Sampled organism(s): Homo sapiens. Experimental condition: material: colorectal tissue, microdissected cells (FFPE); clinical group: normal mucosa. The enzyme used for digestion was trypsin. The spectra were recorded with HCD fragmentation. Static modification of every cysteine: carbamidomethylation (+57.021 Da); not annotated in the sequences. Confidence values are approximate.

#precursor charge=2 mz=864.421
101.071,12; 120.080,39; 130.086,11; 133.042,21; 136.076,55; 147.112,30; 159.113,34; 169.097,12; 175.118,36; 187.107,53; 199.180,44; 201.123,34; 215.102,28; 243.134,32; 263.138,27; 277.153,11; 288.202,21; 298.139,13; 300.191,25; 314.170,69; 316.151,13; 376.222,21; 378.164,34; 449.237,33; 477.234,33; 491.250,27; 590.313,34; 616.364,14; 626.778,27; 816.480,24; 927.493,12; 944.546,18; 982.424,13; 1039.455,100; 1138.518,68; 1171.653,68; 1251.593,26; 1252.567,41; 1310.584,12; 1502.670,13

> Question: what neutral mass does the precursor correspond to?
1726.827 Da, where the mass equals 2 times (m/z − 1.00728).

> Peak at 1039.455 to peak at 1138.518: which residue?
For a gap of 99.063, the match is valine (V), with residue mass 99.068.

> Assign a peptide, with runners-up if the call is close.
VDVYIVGTDDDFIEK (99%)

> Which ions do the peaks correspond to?
147.112 → y1 +K
982.424 → y8
1039.455 → y9 +G
1138.518 → y10 +V
1251.593 → y11 +I
215.102 → b2 +VD
314.170 → b3 +V
477.234 → b4 +Y
590.313 → b5 +I
130.086 → y1-NH3
187.107 → a2
449.237 → a4
243.134 → IE internal
263.138 → VY internal
277.153 → YI internal
376.222 → VYI internal
378.164 → DVY internal
491.250 → DVYI internal
120.080 → immonium F
136.076 → immonium Y

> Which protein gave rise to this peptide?
Chloride anion exchanger (SLC26A3, P40879), residues 679 to 693.

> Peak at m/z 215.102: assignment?
Ion b2 is the peak at m/z 215.102: the first 2 residues (VD), charge 1+.

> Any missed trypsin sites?
Count: 0.